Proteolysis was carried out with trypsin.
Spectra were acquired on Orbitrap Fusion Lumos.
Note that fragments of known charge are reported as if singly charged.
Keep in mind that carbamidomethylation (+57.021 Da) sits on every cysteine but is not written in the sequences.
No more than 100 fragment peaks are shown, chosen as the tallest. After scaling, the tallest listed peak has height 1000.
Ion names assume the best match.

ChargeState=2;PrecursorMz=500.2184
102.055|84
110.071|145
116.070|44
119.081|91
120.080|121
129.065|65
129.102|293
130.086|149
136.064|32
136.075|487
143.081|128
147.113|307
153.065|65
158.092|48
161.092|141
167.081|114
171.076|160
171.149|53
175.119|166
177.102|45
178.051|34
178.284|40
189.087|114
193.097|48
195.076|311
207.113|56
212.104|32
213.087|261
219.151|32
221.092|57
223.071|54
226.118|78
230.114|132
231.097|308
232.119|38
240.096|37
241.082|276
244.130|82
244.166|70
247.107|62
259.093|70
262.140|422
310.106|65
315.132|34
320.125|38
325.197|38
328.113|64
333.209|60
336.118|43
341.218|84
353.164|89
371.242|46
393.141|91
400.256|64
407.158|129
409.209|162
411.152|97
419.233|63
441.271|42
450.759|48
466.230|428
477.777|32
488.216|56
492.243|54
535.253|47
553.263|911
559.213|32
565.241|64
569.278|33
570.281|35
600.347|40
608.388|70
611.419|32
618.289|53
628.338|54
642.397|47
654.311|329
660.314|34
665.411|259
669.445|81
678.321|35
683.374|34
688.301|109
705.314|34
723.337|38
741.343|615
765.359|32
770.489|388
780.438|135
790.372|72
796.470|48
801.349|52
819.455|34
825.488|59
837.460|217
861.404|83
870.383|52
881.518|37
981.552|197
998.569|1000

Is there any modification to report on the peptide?
No reportable modification.

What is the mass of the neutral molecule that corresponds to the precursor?
The value is 998.422 Da, the product of (m/z − 1.00728) and 2.

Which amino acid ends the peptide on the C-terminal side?
Lysine [K].

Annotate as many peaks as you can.
147.113 is y1 +K, 262.140 is y2 +D, 409.209 is y3 +F, 466.230 is y4 +G, 553.263 is y5 +S, 654.311 is y6 +T, 741.343 is y7 +S, 870.383 is y8 +E, 259.093 is b2 +EE, 129.102 is y1-H2O, 130.086 is y1-NH3, 244.130 is y2-H2O, 535.253 is y5-H2O, 723.337 is y7-H2O, 241.082 is b2-H2O, 328.113 is b3-H2O, 102.055 is a1, 231.097 is a2, 320.125 is internal GFD, 407.158 is internal SGFD, 120.080 is imm(F)

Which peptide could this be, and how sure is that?
EESTSGFDK (0.99)

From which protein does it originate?
Thyroid hormone receptor-associated protein 3 (Thrap3, Q569Z6), residues 800 to 808.

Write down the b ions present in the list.
b2.

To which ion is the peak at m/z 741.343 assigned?
The peak at m/z 741.343 is the ion y7, which here means the last 7 residues (STSGFDK), charge 1+.